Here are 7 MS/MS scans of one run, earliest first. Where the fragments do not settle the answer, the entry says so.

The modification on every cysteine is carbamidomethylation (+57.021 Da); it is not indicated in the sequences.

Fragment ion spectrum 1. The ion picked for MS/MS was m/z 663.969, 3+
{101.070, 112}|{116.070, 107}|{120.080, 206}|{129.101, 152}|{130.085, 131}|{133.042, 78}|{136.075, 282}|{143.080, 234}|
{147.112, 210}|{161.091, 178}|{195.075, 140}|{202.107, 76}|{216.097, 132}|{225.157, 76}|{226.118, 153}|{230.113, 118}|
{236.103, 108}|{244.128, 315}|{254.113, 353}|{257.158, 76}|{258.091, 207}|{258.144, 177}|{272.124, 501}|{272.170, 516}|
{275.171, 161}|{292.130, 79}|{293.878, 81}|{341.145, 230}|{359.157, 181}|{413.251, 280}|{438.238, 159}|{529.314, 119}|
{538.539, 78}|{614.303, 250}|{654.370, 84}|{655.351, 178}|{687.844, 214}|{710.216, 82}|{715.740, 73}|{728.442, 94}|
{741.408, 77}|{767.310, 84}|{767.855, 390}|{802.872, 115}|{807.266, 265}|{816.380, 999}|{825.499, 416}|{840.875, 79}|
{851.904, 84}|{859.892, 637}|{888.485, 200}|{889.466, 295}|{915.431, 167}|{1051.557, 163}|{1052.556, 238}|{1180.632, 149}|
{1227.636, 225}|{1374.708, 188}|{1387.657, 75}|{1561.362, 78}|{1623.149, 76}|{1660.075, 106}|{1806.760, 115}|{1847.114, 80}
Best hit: [+42.0106]-TQSPCFGDDDPAKKEPR (99%)
Source protein: Secernin-1 (SCRN1, Q12765)
Residues whose order the peaks leave open: T1-Q2, G7-D10, A12-K13, K14-E15, P16-R17
Fragment assignments: Q immonium (101.07), a1 (116.07), F immonium (120.08), C(cam) immonium (133.04), int(QS) (216.10), a2 (244.13), b2-H2O (254.11), int(PC) (258.09), int(KE) (258.14), b2 (272.12), y2 (272.17), b3-H2O (341.15), b3 (359.16), y7++ (413.25), y4 (529.31), y11++ (614.30), y12++ (687.84), y6 (728.44), y13++ (767.86), y14++ (816.38), y7 (825.50), y15++ (859.89)

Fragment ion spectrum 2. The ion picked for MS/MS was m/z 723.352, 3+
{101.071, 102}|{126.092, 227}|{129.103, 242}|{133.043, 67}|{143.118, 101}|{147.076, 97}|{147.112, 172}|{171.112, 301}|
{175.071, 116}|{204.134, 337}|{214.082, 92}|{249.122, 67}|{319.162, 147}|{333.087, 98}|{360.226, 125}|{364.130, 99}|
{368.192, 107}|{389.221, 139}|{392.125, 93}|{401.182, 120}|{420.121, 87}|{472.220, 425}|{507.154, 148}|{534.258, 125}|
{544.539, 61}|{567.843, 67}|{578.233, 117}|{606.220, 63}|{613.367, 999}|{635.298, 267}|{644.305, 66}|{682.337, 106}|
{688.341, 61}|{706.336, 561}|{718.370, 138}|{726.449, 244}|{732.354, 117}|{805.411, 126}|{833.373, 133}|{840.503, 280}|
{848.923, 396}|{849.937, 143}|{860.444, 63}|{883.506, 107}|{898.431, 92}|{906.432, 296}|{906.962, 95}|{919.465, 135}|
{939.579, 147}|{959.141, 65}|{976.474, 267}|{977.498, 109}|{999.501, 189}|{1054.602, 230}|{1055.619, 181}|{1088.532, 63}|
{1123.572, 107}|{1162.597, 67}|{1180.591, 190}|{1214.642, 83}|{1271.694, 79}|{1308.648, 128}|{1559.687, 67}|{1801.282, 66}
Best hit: [+42.0106]-KWDPYKQGFGNVATNTDGK (98%)
Source protein: Fibrinogen beta chain (FGB, P02675)
Residues whose order the peaks leave open: P4-K6, Q7-F9, N15-T16
Fragment assignments: Q immonium (101.07), y1-H2O (129.10), a1 (143.12), y1 (147.11), b1 (171.11), y2 (204.13), y3 (319.16), int(PYK) (389.22), b3 (472.22), y5 (534.26), y6 (635.30), b11++ (682.34), y7 (706.34), y8 (805.41), y16++ (848.92), b6 (860.44), y17++ (906.43), y9 (919.47), y10 (976.47)

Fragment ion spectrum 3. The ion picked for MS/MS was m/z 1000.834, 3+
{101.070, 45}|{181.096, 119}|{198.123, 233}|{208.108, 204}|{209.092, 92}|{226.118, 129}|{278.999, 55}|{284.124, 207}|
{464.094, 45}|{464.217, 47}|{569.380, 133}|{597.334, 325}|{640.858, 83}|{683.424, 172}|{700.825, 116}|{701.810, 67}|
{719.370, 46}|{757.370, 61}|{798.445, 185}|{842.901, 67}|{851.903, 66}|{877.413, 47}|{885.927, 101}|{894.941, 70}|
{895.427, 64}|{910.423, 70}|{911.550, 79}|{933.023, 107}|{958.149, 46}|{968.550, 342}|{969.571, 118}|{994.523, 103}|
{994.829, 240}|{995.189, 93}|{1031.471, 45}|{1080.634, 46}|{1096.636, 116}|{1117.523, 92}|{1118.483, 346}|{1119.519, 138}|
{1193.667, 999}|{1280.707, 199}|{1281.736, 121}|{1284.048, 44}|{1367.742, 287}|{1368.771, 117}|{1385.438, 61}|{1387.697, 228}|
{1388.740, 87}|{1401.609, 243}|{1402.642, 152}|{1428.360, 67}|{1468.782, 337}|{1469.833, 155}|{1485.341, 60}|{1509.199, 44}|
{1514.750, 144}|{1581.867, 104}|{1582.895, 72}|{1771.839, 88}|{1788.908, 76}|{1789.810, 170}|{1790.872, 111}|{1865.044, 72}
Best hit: QPPGTQQSHSSPGEITSSPQGLDNPALLR isolated at M+1 (90%)
Source protein: Protein DDI1 homolog 2 (DDI2, Q5TDH0)
Residues whose order the peaks leave open: Q1-P2, P3-E14, P19-Q20, G21-L22, P25-R29
Fragment assignments: a1 (101.07), a2 (198.12), b2-H2O (208.11), b2-NH3 (209.09), b2 (226.12), int(PGE) (284.12), b5-NH3 (464.22), y5 (569.38), y11++ (597.33), y12++ (640.86), y6 (683.42), b14-H2O++ (700.83), b15-H2O++ (757.37), y7 (798.45), b17-NH3++ (851.90), y9 (968.55), precursor-NH3+++ (994.83), b10-NH3 (1031.47), b11-H2O (1117.52), b11-NH3 (1118.48), y11 (1193.67), y12 (1280.71), y13 (1367.74), y27++ (1387.70), b14-NH3 (1401.61), y14 (1468.78), y15 (1581.87), b18-NH3 (1789.81)

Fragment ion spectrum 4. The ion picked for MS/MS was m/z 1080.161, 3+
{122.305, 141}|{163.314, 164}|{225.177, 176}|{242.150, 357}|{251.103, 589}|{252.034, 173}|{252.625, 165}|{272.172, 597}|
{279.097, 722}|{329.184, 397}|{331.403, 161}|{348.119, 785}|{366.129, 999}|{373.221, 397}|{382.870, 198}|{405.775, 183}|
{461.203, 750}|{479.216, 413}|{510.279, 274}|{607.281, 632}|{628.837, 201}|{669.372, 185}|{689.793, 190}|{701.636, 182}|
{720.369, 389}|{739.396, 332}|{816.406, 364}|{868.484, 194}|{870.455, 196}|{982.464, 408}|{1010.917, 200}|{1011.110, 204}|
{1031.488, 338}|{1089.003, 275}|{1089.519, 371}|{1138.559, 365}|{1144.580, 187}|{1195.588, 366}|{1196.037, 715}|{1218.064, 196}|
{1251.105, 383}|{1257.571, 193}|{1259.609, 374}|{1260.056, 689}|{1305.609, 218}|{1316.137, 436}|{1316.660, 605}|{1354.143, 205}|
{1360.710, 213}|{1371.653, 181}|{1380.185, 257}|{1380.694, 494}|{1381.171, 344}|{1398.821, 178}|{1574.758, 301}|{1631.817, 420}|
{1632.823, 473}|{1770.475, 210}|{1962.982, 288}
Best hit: DYSLQIQN[+0.9840]VDVTDDGPYTCSVQTQHTPR (65%) / DYSLQIQNVDVTDDGPYTCSVQTQHTPR isolated at M+1 (20%)
Source protein: Neuronal growth regulator 1 (NEGR1, Q7Z3B1)
Fragment assignments under the best match: int(LQ) (242.15), a2 (251.10), y2 (272.17), b2 (279.10), int(SLQ) (329.18), b3-H2O (348.12), b3 (366.13), y3 (373.22), b4-H2O (461.20), b4 (479.22), y4 (510.28), b5 (607.28), b6 (720.37), y6 (739.40), y18++ (1031.49), y19++ (1089.00), y10-H2O (1195.59), y21++ (1196.04), b11-NH3 (1259.61), y22++ (1260.06), y24-H2O++ (1371.65), y13 (1574.76)

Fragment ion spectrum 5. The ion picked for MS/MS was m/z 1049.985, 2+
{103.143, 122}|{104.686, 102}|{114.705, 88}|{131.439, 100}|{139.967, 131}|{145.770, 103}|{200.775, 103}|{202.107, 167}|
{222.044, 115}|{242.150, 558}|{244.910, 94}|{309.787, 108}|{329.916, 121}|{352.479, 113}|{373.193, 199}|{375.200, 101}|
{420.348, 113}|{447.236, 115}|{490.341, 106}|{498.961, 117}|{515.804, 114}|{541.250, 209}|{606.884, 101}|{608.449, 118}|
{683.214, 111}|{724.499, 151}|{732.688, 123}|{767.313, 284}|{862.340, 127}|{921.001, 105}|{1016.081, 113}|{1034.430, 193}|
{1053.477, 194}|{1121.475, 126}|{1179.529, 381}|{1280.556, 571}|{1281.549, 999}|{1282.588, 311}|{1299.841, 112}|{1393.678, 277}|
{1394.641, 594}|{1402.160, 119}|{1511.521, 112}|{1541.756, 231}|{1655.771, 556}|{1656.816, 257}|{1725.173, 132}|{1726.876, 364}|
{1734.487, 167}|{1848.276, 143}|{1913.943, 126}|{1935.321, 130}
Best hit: GALMANFLTQGQVCCNGTR isolated at M+1 (60%)
Fragment assignments: b3 (242.15), b4 (373.19), y4 (447.24), b6-NH3 (541.25), y9-NH3 (1034.43), y11 (1280.56), y11 isotope (1281.55)

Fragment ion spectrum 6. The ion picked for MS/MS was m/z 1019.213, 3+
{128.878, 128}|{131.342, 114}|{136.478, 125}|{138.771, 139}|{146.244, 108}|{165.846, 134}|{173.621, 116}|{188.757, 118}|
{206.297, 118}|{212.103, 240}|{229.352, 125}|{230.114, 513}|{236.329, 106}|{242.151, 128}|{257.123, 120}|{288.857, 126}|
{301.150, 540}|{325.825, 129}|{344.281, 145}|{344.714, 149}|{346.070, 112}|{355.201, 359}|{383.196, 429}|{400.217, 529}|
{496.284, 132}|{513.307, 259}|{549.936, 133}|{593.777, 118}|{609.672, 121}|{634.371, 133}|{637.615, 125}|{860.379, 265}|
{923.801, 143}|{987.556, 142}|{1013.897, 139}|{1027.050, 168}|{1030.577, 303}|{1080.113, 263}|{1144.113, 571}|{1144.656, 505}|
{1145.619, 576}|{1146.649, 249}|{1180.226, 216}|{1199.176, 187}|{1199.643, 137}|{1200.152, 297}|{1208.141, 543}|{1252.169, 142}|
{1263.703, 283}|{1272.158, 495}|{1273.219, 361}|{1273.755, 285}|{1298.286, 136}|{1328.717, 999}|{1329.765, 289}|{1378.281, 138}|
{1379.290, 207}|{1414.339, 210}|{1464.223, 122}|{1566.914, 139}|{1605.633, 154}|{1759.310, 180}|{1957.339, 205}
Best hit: QTAVLQQQVTVNTEELKGTEVQLTELR (90%)
Source protein: Keratin, type I cytoskeletal 20 (KRT20, P35900)
Residues whose order the peaks leave open: Q1-T2, Q8-K17, G18-T19, E20-R27
Fragment assignments: b2-H2O (212.10), b2 (230.11), int(LQ) (242.15), int(QQ) (257.12), b3 (301.15), b4-NH3 (383.20), b4 (400.22), b5-NH3 (496.28), b5 (513.31), y8 (987.56), y20++ (1144.11), y10 (1145.62), y21-NH3++ (1199.64), y21-NH3++ isotope (1200.15), y21++ (1208.14), y22++ (1272.16), y23++ (1328.72)

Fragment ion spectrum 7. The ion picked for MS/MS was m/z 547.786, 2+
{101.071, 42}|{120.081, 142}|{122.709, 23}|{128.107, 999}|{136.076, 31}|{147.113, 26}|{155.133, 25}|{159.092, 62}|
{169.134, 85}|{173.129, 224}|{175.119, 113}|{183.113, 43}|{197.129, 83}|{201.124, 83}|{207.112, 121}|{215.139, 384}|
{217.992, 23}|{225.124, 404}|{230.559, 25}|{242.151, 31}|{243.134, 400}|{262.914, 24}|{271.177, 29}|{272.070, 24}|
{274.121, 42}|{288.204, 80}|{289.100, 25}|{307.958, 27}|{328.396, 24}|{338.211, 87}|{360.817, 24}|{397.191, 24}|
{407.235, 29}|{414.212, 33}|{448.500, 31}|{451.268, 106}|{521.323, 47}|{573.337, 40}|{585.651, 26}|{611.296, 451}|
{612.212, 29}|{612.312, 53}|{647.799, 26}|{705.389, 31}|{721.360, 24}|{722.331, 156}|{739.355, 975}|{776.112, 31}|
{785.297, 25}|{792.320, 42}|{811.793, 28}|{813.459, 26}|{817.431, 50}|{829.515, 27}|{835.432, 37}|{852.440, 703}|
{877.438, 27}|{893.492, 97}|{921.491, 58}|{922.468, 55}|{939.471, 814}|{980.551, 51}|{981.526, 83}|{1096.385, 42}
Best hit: [+42.0106]-LSIQCYLR (99%)
Source protein: Hydroxymethylglutaryl-CoA synthase, mitochondrial (HMGCS2, P54868)
Residues whose order the peaks leave open: none
Fragment assignments: Q immonium (101.07), a1 (128.11), Y immonium (136.08), int(SI-CO) (173.13), y1 (175.12), int(SI-H2O) (183.11), int(SI) (201.12), a2 (215.14), b2-H2O (225.12), int(IQ) (242.15), b2 (243.13), y2-NH3 (271.18), y2 (288.20), b3-H2O (338.21), y3 (451.27), y4 (611.30), y5-NH3 (722.33), y5 (739.36), y6 (852.44), y7 (939.47)

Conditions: The sample material stems from Homo sapiens. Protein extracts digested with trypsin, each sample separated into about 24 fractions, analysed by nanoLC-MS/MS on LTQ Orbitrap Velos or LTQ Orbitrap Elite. The digestion used trypsin. The method of fragmentation was HCD.